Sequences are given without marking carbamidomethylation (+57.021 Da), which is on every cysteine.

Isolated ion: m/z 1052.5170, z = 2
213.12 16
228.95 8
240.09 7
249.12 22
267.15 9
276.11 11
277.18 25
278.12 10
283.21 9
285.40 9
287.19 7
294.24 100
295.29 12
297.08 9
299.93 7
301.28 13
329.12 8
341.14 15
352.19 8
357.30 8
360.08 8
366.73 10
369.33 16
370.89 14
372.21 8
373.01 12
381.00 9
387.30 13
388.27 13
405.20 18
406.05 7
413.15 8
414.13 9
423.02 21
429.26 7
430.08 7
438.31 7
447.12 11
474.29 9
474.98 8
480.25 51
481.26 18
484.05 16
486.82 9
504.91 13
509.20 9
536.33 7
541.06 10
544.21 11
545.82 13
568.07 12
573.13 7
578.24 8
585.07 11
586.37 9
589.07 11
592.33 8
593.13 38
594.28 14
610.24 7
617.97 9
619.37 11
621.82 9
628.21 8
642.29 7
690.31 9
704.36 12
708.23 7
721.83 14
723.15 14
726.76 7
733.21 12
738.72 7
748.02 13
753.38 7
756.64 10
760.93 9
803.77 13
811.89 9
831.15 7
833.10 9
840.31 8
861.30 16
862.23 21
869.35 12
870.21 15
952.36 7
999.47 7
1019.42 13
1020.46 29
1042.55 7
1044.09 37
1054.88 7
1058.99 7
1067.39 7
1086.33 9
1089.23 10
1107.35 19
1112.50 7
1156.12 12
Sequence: VIRDTFESASEFELGEFK
Confidence: firm, 99%
Modified residues: none | Elemental formula: C95H142N22O32 | Calculated mass: 2103.0161 Da | Error: +1.6 ppm | Explained intensity: 31% | Bonds covered: 11 of 17 | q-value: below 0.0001 | Source protein: Putative dipeptidase YtjP (ytjP, O34944) | Species: Bacillus subtilis | Neutral mass: 2103.019 Da | Order not fixed by the main ion series: V1-I2, F6-E7, S8-A9, S10-E11, F12-E13, F17-K18
Marked peaks: 294.24: y2+; 480.25: y4+; 593.13: y5+; 423.02: y3+; 481.26: y4+ 13C; 213.12: b2+; 484.05: b4+; 861.30: b7+; 369.33: b3+; 341.14: a3+; 594.28: y5+ 13C; 1019.42: b9+; 869.35: y7+; 704.36: a6+ or y6-H2O+; 585.07: b5+; 276.11: y2-H2O+; 352.19: b3-NH3+; 1067.39: y9-H2O+

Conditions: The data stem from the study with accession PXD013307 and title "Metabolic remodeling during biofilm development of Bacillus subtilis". Sample origin: Bacillus subtilis subsp. subtilis NCIB 3610 = ATCC 6051 = DSM 10. Proteins were proteolysed with trypsin. Which fragmentation method? HCD. The fragment scans are low resolution (about ±0.5 m/z).